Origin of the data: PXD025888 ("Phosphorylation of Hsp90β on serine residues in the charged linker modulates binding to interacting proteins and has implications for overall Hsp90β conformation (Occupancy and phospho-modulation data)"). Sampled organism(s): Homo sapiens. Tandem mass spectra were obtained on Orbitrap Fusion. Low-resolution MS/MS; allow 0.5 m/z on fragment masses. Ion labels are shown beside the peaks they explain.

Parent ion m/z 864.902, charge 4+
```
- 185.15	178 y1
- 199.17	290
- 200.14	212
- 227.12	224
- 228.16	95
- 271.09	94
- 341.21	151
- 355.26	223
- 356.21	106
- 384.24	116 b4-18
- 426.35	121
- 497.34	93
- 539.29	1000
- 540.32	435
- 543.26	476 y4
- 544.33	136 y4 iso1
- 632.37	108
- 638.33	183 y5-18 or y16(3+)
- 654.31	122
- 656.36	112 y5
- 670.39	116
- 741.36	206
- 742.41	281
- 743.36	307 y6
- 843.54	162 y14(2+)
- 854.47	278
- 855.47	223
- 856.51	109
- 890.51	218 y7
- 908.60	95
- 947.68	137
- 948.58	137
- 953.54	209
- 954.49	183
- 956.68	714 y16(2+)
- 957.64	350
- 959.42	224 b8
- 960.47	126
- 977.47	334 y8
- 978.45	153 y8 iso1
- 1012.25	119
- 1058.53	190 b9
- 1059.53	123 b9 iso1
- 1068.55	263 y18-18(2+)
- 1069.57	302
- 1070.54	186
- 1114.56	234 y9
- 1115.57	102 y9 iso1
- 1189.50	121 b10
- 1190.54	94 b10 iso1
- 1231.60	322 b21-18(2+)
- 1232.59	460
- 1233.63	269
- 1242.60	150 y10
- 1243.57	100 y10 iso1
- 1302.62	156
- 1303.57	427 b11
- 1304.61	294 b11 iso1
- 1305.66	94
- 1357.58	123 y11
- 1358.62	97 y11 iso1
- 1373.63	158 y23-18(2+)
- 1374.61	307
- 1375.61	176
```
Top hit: VSNTQYHEVMNLEPENTLDQHSFSLPTC[Carbamidomethyl]R[Label:13C(6)15N(4)] (99%)
Chemical formula: C140[13C]6H224N38[15N]4O51S2
Monoisotopic mass: 3455.5750 Da
Intensity explained: 44%
Source protein: Centromere/kinetochore protein zw10 homolog (ZW10, O43264)
Protein positions: 450-478
Observed mass: 3455.579 Da
Residues the ladder does not order: V1-E8, L12-E13, P14-E15, N16-L18, P26-C28